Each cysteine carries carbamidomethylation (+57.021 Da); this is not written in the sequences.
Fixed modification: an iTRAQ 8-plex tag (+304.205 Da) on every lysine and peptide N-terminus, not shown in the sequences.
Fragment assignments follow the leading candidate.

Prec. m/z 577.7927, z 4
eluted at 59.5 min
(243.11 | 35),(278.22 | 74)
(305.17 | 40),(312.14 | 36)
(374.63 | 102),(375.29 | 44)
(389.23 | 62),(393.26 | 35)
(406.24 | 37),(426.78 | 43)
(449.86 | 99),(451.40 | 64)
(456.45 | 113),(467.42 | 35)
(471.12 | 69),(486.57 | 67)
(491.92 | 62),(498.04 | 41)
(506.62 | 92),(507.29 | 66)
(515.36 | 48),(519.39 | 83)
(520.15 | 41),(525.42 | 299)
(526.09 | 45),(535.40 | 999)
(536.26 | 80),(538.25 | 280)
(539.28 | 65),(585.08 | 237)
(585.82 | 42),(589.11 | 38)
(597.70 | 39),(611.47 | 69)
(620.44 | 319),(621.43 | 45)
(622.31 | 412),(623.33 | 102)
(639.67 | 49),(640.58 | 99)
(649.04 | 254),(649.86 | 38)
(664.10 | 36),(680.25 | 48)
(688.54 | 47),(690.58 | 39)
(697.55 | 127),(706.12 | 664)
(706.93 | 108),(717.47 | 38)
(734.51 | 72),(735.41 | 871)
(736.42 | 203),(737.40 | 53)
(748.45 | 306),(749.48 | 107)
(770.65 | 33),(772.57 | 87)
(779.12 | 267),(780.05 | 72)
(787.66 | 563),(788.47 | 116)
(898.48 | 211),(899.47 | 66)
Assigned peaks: y2 = 312.14; b5^2 = 449.86; y7^2 = 456.45; y8^2 = 491.92; b2 = 507.29; y13^3 = 525.42; y9^2 = 535.40; y4 = 538.25; y4 isotope = 539.28; y10^2 = 585.08; b8^2 = 620.44; b3 = 622.31; b3 isotope = 623.33; y11^2 = 649.04; y12^2 = 706.12; b4 = 735.41; b4 isotope = 736.42; y6 = 748.45; y6 isotope = 749.48; y13^2 = 787.66; b5 = 898.48; b5 isotope = 899.47
ID: SDDIYNQVSAYPLPEHR 99%
Monoisotopic mass: 2307.1438 Da; Explained intensity: 70%; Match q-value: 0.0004; From protein: WASH complex subunit 5 (Washc5, A0A8I6AFP0); Residues: 231-247; Observed mass: 2307.142 Da

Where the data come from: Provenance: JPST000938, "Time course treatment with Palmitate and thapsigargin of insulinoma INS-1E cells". Material from Rattus rattus was analysed. Experimental condition: material: INS-1E insulinoma cells; strain: INS-1E. The enzyme used for digestion was trypsin. MS2 spectra: CID, acquired on LTQ Orbitrap Velos. Fragment masses are of low resolution, good to about 0.5 m/z.